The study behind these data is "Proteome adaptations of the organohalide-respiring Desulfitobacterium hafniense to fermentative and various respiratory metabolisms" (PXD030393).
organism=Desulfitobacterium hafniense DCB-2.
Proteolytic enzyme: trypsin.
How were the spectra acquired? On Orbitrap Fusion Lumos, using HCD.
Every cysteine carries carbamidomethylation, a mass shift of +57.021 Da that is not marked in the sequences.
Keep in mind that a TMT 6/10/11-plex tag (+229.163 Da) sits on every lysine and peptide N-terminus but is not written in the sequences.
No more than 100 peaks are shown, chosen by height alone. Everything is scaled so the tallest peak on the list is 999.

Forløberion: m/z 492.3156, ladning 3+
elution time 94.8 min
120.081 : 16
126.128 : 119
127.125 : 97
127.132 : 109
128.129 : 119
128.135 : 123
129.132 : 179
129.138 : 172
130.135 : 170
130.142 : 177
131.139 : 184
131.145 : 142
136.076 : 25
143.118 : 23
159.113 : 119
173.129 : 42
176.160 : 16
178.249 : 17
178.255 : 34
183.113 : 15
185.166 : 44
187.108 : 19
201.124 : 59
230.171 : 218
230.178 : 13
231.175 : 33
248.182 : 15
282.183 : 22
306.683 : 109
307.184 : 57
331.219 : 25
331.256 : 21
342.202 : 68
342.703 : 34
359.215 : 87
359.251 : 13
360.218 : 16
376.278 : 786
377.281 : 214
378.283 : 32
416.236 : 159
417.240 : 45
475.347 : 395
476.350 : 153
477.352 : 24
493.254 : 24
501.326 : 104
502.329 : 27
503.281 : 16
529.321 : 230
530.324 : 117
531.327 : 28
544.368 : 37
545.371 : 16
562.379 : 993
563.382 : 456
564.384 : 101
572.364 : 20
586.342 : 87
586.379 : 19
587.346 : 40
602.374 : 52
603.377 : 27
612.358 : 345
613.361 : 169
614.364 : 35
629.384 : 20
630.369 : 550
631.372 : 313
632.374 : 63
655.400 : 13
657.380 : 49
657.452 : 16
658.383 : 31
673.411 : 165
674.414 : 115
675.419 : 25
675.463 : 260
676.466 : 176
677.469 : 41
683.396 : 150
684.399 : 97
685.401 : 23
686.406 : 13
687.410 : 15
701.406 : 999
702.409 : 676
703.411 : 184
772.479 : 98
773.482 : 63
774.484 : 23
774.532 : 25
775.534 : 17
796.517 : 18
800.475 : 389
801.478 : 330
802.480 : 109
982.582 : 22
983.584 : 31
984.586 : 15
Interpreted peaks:
126.128  tag reporter
127.125  tag reporter
127.132  tag reporter
128.129  tag reporter
128.135  tag reporter
129.132  tag reporter
129.138  tag reporter
130.135  tag reporter
130.142  tag reporter
131.139  tag reporter
131.145  tag reporter
159.113  int(SV-CO)
173.129  int(IS-CO)
183.113  int(IS-H2O)
187.108  int(SV)
201.124  int(IS)
230.171  intact tag
231.175  intact tag M+1
331.219  a1
359.215  b1
359.251  y1-NH3
360.218  b1 M+1
376.278  y1
377.281  y1 M+1
378.283  y1 M+2
416.236  b2
417.240  b2 M+1
475.347  y2
476.350  y2 M+1
477.352  y2 M+2
501.326  a3
502.329  a3 M+1
529.321  b3
530.324  b3 M+1
531.327  b3 M+2
544.368  y3-H2O
545.371  y3-H2O M+1
562.379  y3
563.382  y3 M+1
564.384  y3 M+2
602.374  a4
603.377  a4 M+1
612.358  b4-H2O
613.361  b4-H2O M+1
614.364  b4-H2O M+2
630.369  b4
631.372  b4 M+1
632.374  b4 M+2
657.452  y4-H2O
673.411  a5
674.414  a5 M+1
675.419  a5 M+2
675.463  y4
676.466  y4 M+1
677.469  y4 M+2
683.396  b5-H2O
684.399  b5-H2O M+1
685.401  b5-H2O M+2
686.406  b5-H2O M+3
701.406  b5
702.409  b5 M+1
703.411  b5 M+2
772.479  a6
773.482  a6 M+1
774.484  a6 M+2
774.532  y5
775.534  y5 M+1
800.475  b6
801.478  b6 M+1
802.480  b6 M+2
982.582  b8-H2O
Proposed peptides:
  EGLTAVISVK (99%)
PTMs: only the fixed ones | Monoisotopic mass: 1473.9172 Da | Explained intensity: 93% | Bonds covered: 9 of 9 | Organism: Desulfitobacterium hafniense | Measured neutral mass: 1473.925 Da | Stretches of unproven order: none